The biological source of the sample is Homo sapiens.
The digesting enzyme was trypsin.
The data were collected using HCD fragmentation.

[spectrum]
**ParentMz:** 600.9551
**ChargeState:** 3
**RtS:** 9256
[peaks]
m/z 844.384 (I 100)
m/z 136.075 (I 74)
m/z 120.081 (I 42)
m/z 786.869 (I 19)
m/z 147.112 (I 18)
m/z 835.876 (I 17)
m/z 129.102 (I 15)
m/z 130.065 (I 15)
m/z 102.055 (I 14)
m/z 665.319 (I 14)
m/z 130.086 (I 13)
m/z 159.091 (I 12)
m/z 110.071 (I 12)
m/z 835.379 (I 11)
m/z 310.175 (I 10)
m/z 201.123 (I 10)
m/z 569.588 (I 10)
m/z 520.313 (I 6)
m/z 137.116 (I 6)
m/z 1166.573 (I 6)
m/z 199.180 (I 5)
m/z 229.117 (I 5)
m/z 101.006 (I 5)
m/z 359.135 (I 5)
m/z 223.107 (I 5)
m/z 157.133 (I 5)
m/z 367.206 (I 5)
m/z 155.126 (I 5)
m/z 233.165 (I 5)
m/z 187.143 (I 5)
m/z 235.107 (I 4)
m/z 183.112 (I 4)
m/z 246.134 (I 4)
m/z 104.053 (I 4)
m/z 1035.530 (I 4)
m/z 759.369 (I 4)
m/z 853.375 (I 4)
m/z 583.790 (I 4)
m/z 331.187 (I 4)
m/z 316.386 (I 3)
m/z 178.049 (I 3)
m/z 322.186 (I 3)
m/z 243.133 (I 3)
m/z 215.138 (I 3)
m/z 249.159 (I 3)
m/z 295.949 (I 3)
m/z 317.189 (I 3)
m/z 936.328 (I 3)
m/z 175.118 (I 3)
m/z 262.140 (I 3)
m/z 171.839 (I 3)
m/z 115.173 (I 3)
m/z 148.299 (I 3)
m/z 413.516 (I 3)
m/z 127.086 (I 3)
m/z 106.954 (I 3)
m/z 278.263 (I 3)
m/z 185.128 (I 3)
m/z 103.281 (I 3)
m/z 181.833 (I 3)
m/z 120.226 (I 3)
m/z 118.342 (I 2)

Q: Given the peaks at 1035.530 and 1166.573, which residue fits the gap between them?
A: The gap amounts to 131.043; the matching residue is methionine (M) at residue mass 131.040.

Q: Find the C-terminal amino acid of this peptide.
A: The residue is lysine (K).

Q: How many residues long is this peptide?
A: 14 residues long.

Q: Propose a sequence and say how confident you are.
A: LN[Deamidated]GWYMEKEEPIYK
Estimated confidence: 0.99

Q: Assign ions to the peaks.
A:
147.112 y1
310.175 y2
520.313 y4
1035.530 y8
1166.573 y9
583.790 y9++
665.319 y10++
786.869 y12++
844.384 y13++
229.117 b2
129.102 y1-H2O
130.086 y1-NH3
835.379 y13-H2O++
835.876 y13-NH3++
201.123 a2
359.135 internal-N[Deamidated]GW
102.055 E immonium
104.053 M immonium
136.075 Y immonium
159.091 W immonium